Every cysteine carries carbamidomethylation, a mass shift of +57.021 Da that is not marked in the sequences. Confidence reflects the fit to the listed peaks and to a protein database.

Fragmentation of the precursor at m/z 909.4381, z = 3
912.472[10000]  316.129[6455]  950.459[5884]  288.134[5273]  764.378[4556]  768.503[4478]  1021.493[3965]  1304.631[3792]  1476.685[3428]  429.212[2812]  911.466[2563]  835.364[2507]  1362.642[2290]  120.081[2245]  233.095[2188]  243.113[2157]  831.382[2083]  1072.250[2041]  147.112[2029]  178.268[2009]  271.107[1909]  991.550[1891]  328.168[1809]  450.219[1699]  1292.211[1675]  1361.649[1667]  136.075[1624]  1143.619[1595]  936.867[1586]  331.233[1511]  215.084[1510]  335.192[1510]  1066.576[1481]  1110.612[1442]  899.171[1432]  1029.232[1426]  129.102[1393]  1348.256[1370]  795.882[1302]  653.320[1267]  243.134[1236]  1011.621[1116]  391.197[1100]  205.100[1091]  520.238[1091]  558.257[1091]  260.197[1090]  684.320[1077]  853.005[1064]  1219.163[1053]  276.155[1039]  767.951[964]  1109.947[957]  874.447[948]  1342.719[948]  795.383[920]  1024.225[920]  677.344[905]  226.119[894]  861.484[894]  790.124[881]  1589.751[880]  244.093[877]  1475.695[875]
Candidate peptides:
1. AAFNKGETAM(ox)TINGPWAWSNIDTSK: good, 90%
Modified residues: oxidation on M10
Theoretical neutral mass: 2725.2806 Da
Precursor error: +4.3 ppm
Explained intensity: 26%
Cleavages seen: 10 of 24
Protein match: Maltose/maltodextrin-binding periplasmic protein (malE, P0AEX9)
Species: Escherichia coli
Observed mass: 2725.292 Da
Peptide ends: one end was not made by the enzyme
Residues the ladder does not order: A1-I12, P15-W16, N20-I21, T23-S24
Annotation: {"120.081": "Imm-F", "129.102": "y1-H2O", "147.112": "y1", "335.192": "y3", "450.219": "y4", "677.344": "y6", "764.378": "y7", "950.459": "y8", "1021.493": "y9", "1304.631": "y11", "1361.649": "y12", "1362.642": "y12 isotope", "1475.695": "y13"}

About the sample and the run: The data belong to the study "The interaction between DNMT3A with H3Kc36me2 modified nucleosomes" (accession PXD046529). Material from Homo sapiens was analysed. Experimental condition: material: recombinant DNMT3A1 (1-427) in complex with H3Kc36me2 nucleosomes; treatment: EDC/sulfo-NHS cross-linking; extract: gel bands above DNMT3A1 1-427, tryptic digest. The digest was prepared with trypsin. Data were collected on Orbitrap Fusion Lumos.